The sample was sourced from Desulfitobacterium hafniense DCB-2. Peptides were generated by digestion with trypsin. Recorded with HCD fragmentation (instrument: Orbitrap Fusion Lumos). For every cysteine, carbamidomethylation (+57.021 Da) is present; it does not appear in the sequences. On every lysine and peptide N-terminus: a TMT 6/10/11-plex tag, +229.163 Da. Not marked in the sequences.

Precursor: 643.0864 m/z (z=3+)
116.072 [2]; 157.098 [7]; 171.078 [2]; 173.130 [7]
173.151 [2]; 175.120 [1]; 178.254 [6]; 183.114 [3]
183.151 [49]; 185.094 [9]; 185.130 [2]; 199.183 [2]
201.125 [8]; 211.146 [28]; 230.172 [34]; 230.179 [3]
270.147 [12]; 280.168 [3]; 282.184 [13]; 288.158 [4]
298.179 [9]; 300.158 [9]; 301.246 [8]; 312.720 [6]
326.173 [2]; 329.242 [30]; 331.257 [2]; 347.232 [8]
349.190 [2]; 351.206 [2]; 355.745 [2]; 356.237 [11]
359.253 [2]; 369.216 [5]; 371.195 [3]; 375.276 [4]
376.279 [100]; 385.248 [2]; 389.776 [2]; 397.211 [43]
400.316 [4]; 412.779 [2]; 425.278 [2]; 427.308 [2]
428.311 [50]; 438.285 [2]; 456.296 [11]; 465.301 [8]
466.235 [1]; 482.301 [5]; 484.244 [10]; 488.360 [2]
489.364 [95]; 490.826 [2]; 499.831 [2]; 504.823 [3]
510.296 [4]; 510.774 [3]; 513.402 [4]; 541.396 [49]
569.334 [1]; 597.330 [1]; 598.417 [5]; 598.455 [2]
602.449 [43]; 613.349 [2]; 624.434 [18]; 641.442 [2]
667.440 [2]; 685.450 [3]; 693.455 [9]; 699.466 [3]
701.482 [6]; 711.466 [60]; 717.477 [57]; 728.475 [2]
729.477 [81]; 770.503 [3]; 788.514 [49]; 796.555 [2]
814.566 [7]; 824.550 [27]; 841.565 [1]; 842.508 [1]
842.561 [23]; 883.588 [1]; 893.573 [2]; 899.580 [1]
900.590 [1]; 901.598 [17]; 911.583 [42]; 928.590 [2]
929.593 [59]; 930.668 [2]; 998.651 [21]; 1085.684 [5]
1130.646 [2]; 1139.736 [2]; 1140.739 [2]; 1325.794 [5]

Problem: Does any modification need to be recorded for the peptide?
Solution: No, there is none to report.

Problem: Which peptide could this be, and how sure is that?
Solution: VVITSISPLADLIK
Reliability: near certain, 99%

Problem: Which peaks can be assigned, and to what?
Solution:
ion	m/z
y1	376.279
y2	489.364
b5	729.477
b5-H2O	711.466
b7	929.593
y4	717.477
b2	428.311
y5	788.514
internal PL-CO	183.151
b3	541.396
y3	602.449
internal PLAD	397.211
b7-H2O	911.583
intact tag	230.172
b1	329.242
internal PL	211.146
b6-H2O	824.550
b6	842.561
y7	998.651
b4-H2O	624.434
y6	901.598
internal PLA	282.184
internal SIS-H2O	270.147
internal LAD	300.158
internal ISP	298.179
internal SP	185.094
internal SI	201.125
a1	301.246
internal SI-CO	173.130
a6	814.566
internal SP-CO	157.098
a5	701.482
y8	1085.684
internal SPLA	369.216
b11	1325.794
internal PLADL	510.296
a3	513.402
a2	400.316
internal SIS	288.158
y4-H2O	699.466
internal ISP-H2O	280.168
internal SI-H2O	183.114
y5-H2O	770.503
y7^2+	499.831
b9 isotope	1140.739
y7-H2O^2+	490.826
y1-NH3	359.253
internal LA	185.130
b9	1139.736
y6-H2O	883.588

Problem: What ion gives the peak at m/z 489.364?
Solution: The peak at m/z 489.364 is the ion y2, which here means the last 2 residues (IK), charge 1+.

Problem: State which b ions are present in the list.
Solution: b1, b2, b3, b5, b6, b7, b9 and b11.

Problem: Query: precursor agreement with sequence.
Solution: The calculated m/z comes out at 643.0796, for an error of +10.5 ppm.